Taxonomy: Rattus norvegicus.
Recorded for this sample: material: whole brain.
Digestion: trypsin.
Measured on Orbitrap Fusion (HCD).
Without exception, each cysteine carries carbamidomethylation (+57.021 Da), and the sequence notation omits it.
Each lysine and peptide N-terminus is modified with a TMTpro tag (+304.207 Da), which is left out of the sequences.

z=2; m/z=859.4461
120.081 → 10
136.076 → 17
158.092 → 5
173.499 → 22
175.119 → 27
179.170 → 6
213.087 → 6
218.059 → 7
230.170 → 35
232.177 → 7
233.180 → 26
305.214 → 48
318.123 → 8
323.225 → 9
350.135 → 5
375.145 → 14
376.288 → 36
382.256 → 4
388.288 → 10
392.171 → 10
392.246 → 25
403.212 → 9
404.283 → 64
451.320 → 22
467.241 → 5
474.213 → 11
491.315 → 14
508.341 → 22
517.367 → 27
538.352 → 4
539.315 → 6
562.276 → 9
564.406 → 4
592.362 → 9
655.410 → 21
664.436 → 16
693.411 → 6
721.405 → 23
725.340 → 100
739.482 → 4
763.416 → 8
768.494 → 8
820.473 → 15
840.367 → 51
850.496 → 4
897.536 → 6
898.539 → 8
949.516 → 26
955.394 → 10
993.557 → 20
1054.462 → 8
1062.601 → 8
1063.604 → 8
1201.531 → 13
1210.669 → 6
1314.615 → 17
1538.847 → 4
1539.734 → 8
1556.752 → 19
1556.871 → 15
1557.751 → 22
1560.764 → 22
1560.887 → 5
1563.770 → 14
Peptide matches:
1. VIFVDDYAVGCR (prob. 99%)
Chemical formula: C71[13C]7H121N17[15N]2O22S
Error: -3.1 ppm
Backbone bonds with an ion: 9 of 11
Protein: Dual E2 ubiquitin-conjugating enzyme/E3 ubiquitin-protein ligase BIRC6 (Birc6, A0A0G2JZ53)
Protein positions: 186-197
Organism: Rattus norvegicus
Precursor neutral mass: 1716.878 Da
Stretches of unproven order: A8-V9, G10-C11
Peak identities: 725.340 = y6; 404.283 = b1; 840.367 = y7; 305.214 = whole tag; 376.288 = a1; 517.367 = b2; 175.119 = y1; 993.557 = b6; 1314.615 = y11; 136.076 = imm(Y); 664.436 = b3; 375.145 = y3-NH3; 1201.531 = y10; 474.213 = y4-NH3; 120.081 = imm(F); 392.171 = y3; 955.394 = y8; 562.276 = y5; 318.123 = y2-NH3; 1054.462 = y9; 218.059 = int(GC); 158.092 = y1-NH3; 350.135 = int(DYA)